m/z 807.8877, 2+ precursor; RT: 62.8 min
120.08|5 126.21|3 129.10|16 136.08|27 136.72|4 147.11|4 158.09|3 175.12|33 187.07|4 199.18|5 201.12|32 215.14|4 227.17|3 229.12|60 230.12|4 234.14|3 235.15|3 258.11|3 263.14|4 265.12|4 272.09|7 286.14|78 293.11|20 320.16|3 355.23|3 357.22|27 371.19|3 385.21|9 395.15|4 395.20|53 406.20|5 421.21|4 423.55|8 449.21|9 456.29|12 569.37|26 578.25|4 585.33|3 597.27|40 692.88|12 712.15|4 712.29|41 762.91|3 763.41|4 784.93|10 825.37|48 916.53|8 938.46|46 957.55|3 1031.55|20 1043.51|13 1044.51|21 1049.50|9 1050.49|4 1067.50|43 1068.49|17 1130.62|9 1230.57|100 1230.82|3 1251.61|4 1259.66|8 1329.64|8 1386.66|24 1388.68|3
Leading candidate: VEGVYELIDSDGYR
Match confidence: 99%
Modified residues: none
Elemental formula: C71H107N17O26
Explained intensity: 74%
Bond coverage: 10 of 13
From protein: Cuticular protein 30B (Cpr30B, Q9VLB1)
Position in protein: 59-72
Protein's organism: Drosophila melanogaster
Matched peaks:
y10	1230.57
b3	286.14
b2	229.12
y3	395.20
y7	825.37
y8	938.46
y9	1067.50
y6	712.29
y5	597.27
y1	175.12
a2	201.12
immonium Y	136.08
a4	357.22
y12	1386.66
YE internal	293.11
y9-H2O	1049.50
b4	385.21
EGVY internal	449.21
y11	1329.64
LI-CO internal	199.18
YEL internal	406.20
YE-CO internal	265.12
VY internal	263.14
EG internal	187.07
VY-CO internal	235.15
LI internal	227.17
GVY internal	320.16
y1-NH3	158.09

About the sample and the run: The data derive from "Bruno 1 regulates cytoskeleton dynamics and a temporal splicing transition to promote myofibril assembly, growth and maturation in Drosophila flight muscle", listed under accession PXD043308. Taxon: Drosophila melanogaster. Sample conditions: material: flight muscle. The digestion used trypsin. The mass spectrometer used was Q Exactive HF, with HCD as the fragmentation method.